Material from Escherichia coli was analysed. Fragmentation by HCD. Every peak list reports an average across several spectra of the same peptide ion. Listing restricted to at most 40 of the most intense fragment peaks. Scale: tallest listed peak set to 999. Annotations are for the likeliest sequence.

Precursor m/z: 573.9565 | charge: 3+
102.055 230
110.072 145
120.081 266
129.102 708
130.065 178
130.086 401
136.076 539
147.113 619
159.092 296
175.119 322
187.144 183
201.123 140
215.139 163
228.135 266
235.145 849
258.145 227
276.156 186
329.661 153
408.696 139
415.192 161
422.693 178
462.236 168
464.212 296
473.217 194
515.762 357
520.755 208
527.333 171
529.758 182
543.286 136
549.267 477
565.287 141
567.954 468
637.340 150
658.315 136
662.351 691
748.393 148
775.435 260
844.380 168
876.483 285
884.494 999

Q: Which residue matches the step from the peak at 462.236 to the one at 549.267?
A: They sit 87.031 apart, and that matches serine (S) (residue mass 87.032).

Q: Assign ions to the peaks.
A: 147.113 y_1; 276.156 y_2; 462.236 y_3; 549.267 y_4; 662.351 y_5; 775.435 y_6; 876.483 y_7; 415.192 b_3; 543.286 b_4; 658.315 b_5; 329.661 b_5++; 844.380 b_7; 422.693 b_7++; 473.217 b_8++; 529.758 b_9++; 129.102 y_1-H2O; 130.086 y_1-NH3; 258.145 y_2-H2O; 464.212 b_8-H2O++; 520.755 b_9-H2O++; 567.954 precursor-H2O+++; 187.144 TI-CO internal; 201.123 IS internal; 215.139 TI internal; 102.055 Imm-E; 159.092 Imm-W

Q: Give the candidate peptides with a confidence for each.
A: REEKDGETIISWEK
How sure: 99%

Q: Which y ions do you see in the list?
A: y1, y2, y3, y4, y5, y6 and y7.